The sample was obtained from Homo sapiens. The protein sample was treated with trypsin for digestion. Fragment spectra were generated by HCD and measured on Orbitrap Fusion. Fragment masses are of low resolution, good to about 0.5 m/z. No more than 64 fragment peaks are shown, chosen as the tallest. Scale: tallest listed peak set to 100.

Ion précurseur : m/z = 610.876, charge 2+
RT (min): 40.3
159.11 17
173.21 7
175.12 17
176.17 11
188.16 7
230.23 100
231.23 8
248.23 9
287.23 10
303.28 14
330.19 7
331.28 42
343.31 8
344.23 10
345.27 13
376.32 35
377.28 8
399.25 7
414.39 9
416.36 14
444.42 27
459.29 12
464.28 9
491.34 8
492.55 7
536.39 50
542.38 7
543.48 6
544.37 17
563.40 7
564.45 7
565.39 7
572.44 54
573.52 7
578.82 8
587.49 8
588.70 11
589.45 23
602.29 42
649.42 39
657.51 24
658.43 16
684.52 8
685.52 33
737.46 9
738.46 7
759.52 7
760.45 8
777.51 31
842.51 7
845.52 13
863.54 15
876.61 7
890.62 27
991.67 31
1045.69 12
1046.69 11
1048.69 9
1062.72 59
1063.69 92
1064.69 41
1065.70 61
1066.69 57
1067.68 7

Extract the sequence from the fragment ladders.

The 2+ precursor ion, m/z 610.876, has neutral mass 1219.737 Da.

Reading from the C-terminal end, the y series starts at water plus a proton (19.018):
y1 376.32: +357.30 = K(+229.16)
y2 536.39: +160.07 = C(+57.02)
y3 649.42: +113.03 = L/I
y(n) 777.51: +128.09 = a gap consistent with Q, or A + G
y(n) 890.62: +113.11 = L/I
From the end of the y ladder to the whole peptide (MH+): 330.12 = T with the terminal +229.16

Stepping through the b ions from the N-terminus, beginning from a proton (1.007):
b1 331.28: +330.27 = T with the terminal +229.16
b2 444.42: +113.14 = L/I
b(n) 572.44: +128.02 = a gap consistent with Q, or A + G
b(n) 685.52: +113.08 = L/I
b(n) 845.52: +160.00 = C(+57.02)
MH+ - H2O - last b ion: 357.21 = K(+229.16)

Result: [TMT6plex]-TL[128.02]LC[Carbamidomethyl]K[TMT6plex], incomplete where a mass is shown. I and L are not distinguished.

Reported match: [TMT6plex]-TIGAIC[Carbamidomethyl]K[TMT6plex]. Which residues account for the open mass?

- GA: calculated 128.059, observed 128.02
Calculated mass 1219.736 Da; observed 1219.737 Da.

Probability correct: 0.95
Labelled peaks: {"376.32": "y1", "536.39": "y2", "649.42": "y3", "777.51": "y5", "890.62": "y6", "331.28": "b1", "444.42": "b2", "572.44": "b4", "685.52": "b5", "845.52": "b6", "759.52": "y5-H2O", "760.45": "y5-NH3", "303.28": "a1", "416.36": "a2", "657.51": "a5", "602.29": "precursor-H2O++", "377.28": "y1 M+1", "573.52": "b4 M+1"}